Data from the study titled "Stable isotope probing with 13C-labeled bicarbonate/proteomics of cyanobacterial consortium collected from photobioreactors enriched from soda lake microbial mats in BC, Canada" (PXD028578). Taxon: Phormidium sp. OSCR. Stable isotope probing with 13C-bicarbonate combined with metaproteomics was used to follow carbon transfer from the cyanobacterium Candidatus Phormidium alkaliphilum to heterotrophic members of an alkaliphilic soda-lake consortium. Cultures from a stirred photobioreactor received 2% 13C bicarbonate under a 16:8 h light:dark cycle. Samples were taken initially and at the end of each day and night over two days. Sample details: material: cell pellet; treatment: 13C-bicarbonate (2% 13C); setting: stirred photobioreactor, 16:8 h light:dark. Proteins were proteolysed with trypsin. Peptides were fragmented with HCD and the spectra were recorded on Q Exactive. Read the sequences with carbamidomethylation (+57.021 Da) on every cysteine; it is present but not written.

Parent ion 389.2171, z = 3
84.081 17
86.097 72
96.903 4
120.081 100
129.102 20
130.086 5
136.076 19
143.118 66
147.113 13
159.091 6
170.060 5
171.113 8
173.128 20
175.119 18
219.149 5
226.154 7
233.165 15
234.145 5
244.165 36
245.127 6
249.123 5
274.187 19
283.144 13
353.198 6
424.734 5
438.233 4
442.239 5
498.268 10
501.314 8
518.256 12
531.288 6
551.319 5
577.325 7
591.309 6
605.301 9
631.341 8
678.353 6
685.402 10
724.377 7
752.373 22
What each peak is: {"147.11": "y1", "244.17": "y2", "685.40": "y6", "424.73": "y7^2", "498.27": "y8^2", "171.11": "b2", "129.10": "y1-H2O", "130.09": "y1-NH3", "226.15": "y2-H2O", "143.12": "a2", "442.24": "int(GRVE)", "84.08": "imm. K-NH3", "86.10": "imm. L/I", "120.08": "imm. F", "136.08": "imm. Y"}
Sequence: GLFYGRVEPK, probability 99%
Elemental formula: C55H84N14O14
Monoisotopic mass: 1164.6291 Da
Neutral mass: 1164.629 Da
Residues the ladder does not order: G1-L2, G5-E8